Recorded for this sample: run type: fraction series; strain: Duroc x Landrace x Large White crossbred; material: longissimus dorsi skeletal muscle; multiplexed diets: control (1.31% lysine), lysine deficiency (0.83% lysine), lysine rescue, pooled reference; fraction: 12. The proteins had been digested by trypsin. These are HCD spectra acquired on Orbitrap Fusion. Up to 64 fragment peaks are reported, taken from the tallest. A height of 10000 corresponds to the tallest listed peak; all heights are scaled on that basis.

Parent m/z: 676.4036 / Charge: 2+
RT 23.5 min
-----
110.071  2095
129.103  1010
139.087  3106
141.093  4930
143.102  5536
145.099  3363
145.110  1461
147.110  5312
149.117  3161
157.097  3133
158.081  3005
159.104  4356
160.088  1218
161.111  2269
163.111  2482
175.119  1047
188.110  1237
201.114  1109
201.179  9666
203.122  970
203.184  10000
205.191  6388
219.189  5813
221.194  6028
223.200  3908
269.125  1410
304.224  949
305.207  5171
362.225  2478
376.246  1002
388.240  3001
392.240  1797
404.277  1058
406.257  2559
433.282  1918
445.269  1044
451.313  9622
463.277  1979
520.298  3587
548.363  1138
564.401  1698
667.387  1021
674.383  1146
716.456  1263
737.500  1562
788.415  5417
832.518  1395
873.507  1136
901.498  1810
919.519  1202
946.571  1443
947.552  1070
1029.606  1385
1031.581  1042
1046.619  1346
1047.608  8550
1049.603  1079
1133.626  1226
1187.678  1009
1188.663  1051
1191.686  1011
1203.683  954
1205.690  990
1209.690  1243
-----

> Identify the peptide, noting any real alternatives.
[+304.2054]-TGGPGNIK[+304.2054] - secure

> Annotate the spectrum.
[(451.313, "y1+"), (788.415, "b6+"), (520.298, "b3+"), (406.257, "b1+"), (463.277, "b2+"), (901.498, "b7+"), (564.401, "y2+"), (946.571, "y7+"), (832.518, "y5+"), (674.383, "b5+"), (873.507, "a7+"), (445.269, "y6++")]

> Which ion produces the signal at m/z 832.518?
m/z 832.518 is assigned as y5+, that is, the last 5 residues (PGNIK), charge 1+.